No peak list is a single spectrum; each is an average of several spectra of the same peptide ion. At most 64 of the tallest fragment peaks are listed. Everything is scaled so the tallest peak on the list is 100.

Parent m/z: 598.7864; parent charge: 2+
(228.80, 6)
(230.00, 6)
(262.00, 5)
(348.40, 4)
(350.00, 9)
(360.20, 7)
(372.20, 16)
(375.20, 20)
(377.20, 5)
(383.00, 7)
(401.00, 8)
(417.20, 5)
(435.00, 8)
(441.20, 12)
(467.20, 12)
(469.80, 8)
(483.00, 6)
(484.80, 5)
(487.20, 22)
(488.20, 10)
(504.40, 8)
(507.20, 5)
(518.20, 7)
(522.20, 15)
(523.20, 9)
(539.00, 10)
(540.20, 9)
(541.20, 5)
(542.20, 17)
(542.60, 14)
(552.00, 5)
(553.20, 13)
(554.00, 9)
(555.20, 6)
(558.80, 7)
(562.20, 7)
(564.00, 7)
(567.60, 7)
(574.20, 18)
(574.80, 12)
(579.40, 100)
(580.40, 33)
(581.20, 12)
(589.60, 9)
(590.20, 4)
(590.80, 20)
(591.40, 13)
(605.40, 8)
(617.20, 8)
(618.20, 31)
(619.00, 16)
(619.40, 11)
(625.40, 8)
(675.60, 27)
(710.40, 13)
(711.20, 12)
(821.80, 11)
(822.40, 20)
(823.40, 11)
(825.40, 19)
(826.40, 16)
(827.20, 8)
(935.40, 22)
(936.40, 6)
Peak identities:
* 262.00 = y2 +DK
* 375.20 = y3 +I
* 522.20 = y4 +F
* 579.40 = y5 +G
* 710.40 = y6 +M
* 825.40 = y7 +D
* 469.80 = y8^2 +I
* 372.20 = b3 +Q[Gln->pyro-Glu]FI
* 487.20 = b4 +D
* 618.20 = b5 +M
* 822.40 = b7 +GF
* 935.40 = b8 +I
* 562.20 = y5-NH3
* 580.40 = y5 M+1
* 823.40 = b7 M+1
* 936.40 = b8 M+1
Candidate: Q[Gln->pyro-Glu]FIDMGFIDK (prob. 0.99)
Molecular formula: C56H81N11O16S; Calculated monoisotopic mass: 1195.5583 Da; Explained intensity: 43%; Residues the ladder does not order: Q1-F2, D9-K10

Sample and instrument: Sample source (organism): Danio rerio. The fragments were produced by CID. MS2 resolution: low (0.5 m/z tolerance).